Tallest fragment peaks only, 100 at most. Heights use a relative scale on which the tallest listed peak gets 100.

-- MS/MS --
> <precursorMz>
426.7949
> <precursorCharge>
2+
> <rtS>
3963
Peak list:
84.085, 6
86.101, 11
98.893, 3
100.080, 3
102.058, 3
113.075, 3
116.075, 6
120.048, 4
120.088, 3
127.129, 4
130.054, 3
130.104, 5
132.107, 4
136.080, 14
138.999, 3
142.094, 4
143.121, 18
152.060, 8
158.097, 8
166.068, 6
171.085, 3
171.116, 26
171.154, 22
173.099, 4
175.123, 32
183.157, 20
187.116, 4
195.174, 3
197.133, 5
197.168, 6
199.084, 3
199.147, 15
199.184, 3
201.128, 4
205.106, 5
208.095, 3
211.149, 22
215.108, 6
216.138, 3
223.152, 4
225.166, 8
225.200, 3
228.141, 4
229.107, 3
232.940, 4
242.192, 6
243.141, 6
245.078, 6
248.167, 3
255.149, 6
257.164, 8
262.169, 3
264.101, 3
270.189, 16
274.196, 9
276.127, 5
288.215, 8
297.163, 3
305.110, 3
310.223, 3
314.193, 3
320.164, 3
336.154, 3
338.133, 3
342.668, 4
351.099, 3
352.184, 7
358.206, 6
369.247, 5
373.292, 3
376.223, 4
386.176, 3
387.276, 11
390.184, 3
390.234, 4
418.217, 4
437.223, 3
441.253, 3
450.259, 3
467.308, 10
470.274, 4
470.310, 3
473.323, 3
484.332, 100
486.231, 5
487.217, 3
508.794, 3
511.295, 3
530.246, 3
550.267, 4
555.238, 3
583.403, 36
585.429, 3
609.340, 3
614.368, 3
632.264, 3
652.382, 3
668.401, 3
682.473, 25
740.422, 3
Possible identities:
* GLVVPIVR: 99%
Mods: none; Elemental formula: C40H73N11O9; Error: +18.7 ppm; Matched intensity: 54%; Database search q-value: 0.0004; Order not fixed by the main ion series: G1-L2
Matched peaks:
86.101 imm(L/I)
143.121 a2
158.097 y1-NH3
171.116 b2
171.154 internal VV-CO
175.123 y1
197.133 internal VP
199.147 internal VV
211.149 internal PI
242.192 a3
257.164 y2-NH3
270.189 b3
274.196 y2
310.223 internal VPI
369.247 b4
387.276 y3
467.308 y4-NH3
484.332 y4
583.403 y5
682.473 y6

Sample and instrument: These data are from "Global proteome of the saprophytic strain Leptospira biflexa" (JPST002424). Recorded for this sample: organism: Leptospira biflexa; strain: serovar Patoc strain Patoc 1 (Paris); fraction: gel section 9. The proteins underwent trypsin digestion. Instrument for these spectra: Q Exactive.